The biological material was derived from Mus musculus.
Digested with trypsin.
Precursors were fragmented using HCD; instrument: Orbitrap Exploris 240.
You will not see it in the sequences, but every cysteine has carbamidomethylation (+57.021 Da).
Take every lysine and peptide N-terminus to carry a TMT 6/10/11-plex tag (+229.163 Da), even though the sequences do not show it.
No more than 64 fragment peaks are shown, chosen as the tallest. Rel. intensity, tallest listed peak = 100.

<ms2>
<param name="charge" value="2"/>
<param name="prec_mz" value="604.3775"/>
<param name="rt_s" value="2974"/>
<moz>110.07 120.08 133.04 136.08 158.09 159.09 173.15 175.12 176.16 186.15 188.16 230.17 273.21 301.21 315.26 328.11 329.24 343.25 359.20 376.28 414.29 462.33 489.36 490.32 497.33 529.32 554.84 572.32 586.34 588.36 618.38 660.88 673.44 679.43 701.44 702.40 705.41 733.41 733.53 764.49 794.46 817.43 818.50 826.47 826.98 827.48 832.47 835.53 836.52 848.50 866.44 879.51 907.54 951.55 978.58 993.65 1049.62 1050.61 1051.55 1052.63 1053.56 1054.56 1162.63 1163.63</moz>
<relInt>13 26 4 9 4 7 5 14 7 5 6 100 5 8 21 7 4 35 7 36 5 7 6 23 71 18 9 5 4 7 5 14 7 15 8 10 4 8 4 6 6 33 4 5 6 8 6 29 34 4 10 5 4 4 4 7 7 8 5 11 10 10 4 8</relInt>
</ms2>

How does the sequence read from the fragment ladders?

The precursor at m/z 604.3775, charge 2+, has a neutral mass of 1206.740 Da.

The y-ion series, read from the C-terminus, with a start of 19.018 (water plus a proton):
y1 376.28: +357.26 = K(+229.16)
y? 679.43: +303.15 = a gap consistent with F + R, or M(+15.99) + R
y? 794.46: +115.03 = maybe D
y? 907.54: +113.08 = L/I
Gap from the last y ion to MH+: 300.21 = A with the terminal +229.16

From the N-terminus, the b series, with one proton (1.007) as its origin:
b1 301.21: +300.20 = A with the terminal +229.16
b2 414.29: +113.08 = L/I
b3 529.32: +115.03 = maybe D
b4 586.34: +57.02 = G
b5 733.41: +147.07 = F
b6 832.47: +99.06 = V
MH+ less water exceeds the last b ion by 357.27, corresponding to K(+229.16)

That gives AL(115.03 Da)GFVK; these steps do not settle the rest. Each L may be isoleucine.

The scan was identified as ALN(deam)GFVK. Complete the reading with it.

115.03: N(deam), 115.027 by calculation
Peptide mass: 1206.738 Da (calculated).

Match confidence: near certain, 99%
Fragment matches:
120.08 F immonium
230.17 cleaved tag
273.21 a1
301.21 b1
376.28 y1
414.29 b2
529.32 b3
586.34 b4
679.43 y4
705.41 a5
733.41 b5
794.46 y5
832.47 b6
907.54 y6